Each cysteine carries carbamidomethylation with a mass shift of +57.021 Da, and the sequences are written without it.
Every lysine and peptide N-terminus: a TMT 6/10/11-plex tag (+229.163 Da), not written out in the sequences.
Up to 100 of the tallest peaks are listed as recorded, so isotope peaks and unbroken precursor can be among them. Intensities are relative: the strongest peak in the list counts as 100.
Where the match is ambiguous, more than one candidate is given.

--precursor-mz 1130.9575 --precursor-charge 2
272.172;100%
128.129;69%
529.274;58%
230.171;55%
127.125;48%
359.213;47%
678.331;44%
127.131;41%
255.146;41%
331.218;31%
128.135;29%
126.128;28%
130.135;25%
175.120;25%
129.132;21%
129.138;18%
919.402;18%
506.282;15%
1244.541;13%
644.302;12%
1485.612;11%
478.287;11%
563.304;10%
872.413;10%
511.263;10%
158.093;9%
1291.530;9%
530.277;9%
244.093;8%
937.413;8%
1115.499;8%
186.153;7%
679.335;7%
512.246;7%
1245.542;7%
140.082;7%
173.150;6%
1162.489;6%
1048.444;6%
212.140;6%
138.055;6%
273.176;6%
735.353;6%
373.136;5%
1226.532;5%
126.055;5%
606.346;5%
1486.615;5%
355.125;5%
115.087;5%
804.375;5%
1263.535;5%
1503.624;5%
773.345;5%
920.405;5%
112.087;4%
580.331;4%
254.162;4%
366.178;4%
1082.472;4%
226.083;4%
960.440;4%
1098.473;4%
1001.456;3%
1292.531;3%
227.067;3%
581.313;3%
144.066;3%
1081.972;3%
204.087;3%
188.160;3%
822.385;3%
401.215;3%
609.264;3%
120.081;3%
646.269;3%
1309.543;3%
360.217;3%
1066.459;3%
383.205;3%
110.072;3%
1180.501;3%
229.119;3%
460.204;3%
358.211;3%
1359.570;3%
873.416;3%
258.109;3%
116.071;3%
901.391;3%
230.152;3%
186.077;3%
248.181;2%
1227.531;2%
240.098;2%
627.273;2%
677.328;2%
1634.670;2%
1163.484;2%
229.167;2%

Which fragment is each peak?
ion	m/z
y1 +R	175.12
y2 +P	272.17
y3 +E	401.22
y4 +Q	529.27
y5 +D	644.30
y6 +E	773.35
y7 +V	872.41
y8 +E	1001.46
y9 +N	1115.50
y10 +E	1244.54
y11 +D	1359.57
b1 +E	359.21
b2 +F	506.28
b3 +G	563.30
b4 +D	678.33
b5 +G	735.35
y1-17	158.09
y2-18	254.16
y2-17	255.15
y3-18	383.21
y4-18	511.26
y4-17	512.25
y5-17	627.27
y9-17	1098.47
y10-18	1226.53
y13-98	1485.61
b6-98	804.38
b7-98	919.40
b8-98	1048.44
b9-98	1162.49
b10-98	1291.53
b13-98	1634.67
a1	331.22
a2	478.29
precursor-98^2	1081.97
int(EN-18)	226.08
int(EV)	229.12
int(QE-18)	240.10
int(EN)	244.09
int(QE)	258.11
int(ENE-18)	355.13
int(ENE)	373.14
R-17 immonium	112.09
F immonium	120.08
cleaved tag	230.17
tag reporter	126.13
tag reporter	127.13
tag reporter	127.13
tag reporter	128.13
tag reporter	128.14
tag reporter	129.13
tag reporter	129.14
tag reporter	130.14
y2+i	273.18
b1+i	360.22
y4+i	530.28
b4+i	679.34
y7+i	873.42
b7-98+i	920.41
precursor-98^2+i	1082.47
b9-98+i	1163.48
y10-18+i	1227.53
y10+i	1245.54
b10-98+i	1292.53
y13-98+i	1486.62

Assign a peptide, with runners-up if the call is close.
1. EFGDGS(+79.97)DENEVEDQEPR, high, 99%

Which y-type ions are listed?
y1, y2, y3, y4, y5, y6, y7, y8, y9, y10 and y11.